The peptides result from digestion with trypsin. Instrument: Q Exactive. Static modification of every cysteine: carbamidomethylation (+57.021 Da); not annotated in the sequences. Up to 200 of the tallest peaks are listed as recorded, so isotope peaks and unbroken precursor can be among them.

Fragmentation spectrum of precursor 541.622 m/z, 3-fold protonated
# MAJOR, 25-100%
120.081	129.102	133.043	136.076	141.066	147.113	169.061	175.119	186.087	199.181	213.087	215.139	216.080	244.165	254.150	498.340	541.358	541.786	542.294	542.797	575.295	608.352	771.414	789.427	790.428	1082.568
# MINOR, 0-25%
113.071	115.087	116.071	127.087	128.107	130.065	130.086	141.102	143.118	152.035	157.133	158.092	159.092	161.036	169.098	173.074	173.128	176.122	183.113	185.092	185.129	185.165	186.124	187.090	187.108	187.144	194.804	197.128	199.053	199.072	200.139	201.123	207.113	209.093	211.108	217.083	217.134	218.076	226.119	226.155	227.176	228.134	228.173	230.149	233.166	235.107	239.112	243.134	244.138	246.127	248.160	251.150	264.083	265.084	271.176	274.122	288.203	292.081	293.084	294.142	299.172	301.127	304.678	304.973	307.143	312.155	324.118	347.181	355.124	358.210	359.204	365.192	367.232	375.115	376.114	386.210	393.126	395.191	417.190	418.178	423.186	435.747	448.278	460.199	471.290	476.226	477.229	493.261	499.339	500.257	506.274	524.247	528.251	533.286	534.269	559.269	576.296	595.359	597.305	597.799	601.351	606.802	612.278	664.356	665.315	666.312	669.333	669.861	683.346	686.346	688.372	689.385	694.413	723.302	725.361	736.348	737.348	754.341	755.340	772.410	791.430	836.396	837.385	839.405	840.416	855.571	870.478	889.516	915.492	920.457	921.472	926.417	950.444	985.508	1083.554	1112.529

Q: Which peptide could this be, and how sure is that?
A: ANLLEPDVYHLNPK
Est. probability: 99%

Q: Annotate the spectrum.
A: 129.102 is y1-H2O, 130.086 is y1-NH3, 136.076 is immonium Y, 147.113 is y1, 158.092 is a2, 169.061 is b2-NH3, 186.087 is b2, 187.090 is b2 isotope, 226.155 is y2-H2O, 244.165 is y2, 271.176 is a3, 299.172 is b3, 304.678 is y5++, 312.155 is PDV internal, 358.210 is y3, 365.192 is HLN internal, 386.210 is y6++, 435.747 is y7++, 471.290 is y4, 493.261 is y8++, 597.305 is y10-H2O++, 597.799 is y10-NH3++, 608.352 is y5, 612.278 is PDVYH internal, 725.361 is PDVYHL internal, 736.348 is b7-NH3, 771.414 is y6, 870.478 is y7, 985.508 is y8, 1082.568 is y9

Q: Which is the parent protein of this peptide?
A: Choline/carnitine acyltransferase domain-containing protein (DPMN_118172, A0A9D4JQV2), residues 179 to 192.

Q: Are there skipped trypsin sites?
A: None present.